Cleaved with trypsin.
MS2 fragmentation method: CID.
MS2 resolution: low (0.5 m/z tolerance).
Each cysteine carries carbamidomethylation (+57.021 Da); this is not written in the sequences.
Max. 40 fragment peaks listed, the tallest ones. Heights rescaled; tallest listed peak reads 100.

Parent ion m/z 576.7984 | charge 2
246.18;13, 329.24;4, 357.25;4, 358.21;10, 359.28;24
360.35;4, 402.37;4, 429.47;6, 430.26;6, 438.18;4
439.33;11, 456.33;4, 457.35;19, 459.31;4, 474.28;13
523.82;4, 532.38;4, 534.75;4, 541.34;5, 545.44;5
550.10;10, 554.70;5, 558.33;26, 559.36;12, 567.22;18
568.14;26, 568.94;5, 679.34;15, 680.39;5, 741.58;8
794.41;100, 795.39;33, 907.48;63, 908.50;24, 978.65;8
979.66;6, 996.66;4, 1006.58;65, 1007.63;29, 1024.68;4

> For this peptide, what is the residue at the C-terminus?
K = lysine.

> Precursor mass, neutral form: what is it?
It is 1151.582 Da, since (m/z − 1.00728) × 2 gives that value.

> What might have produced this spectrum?
RETYEDIVK, 0.99

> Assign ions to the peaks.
{"246.18": "y2+ +VK", "359.28": "y3+ +I", "474.28": "y4+ +D", "996.66": "y8+", "679.34": "b5+", "794.41": "b6+ +D", "907.48": "b7+ +I", "1006.58": "b8+ +V", "456.33": "y4-H2O+", "457.35": "y4-NH3+", "532.38": "b4-H2O+", "568.14": "p-H2O++", "360.35": "y3+ iso1", "680.39": "b5+ iso1", "795.39": "b6+ iso1", "908.50": "b7+ iso1", "1007.63": "b8+ iso1"}

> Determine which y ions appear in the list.
y2, y3, y4 and y8.

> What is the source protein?
Diaminopimelate decarboxylase (lysA, P23630), residues 420 to 428.